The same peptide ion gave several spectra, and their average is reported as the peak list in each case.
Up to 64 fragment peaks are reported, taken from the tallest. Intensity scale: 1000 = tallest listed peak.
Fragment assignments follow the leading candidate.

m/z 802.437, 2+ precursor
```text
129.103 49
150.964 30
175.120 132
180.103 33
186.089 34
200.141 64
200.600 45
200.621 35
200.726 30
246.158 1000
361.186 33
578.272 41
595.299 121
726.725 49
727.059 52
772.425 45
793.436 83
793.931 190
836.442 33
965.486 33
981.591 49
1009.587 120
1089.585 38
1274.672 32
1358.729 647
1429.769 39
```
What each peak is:
175.120  y1
246.158  y2
361.186  y3
578.272  y5-NH3
595.299  y5
793.436  prec-H2O++
793.931  prec-NH3++
836.442  y7
965.486  y8
981.591  a10
1009.587  b10
1274.672  y11-NH3
1358.729  b13
1429.769  b14
Candidate peptides:
* GAIAGLREQIPHDAR - 90%
Chemical formula: C68H114N24O21 | Intensity explained: 84% | Backbone bonds with an ion: 6 of 14 | Order not shown by the fragments: G1-R7, Q9-I10, P11-H12

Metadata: Sample species: Escherichia coli. Fragmentation used: HCD.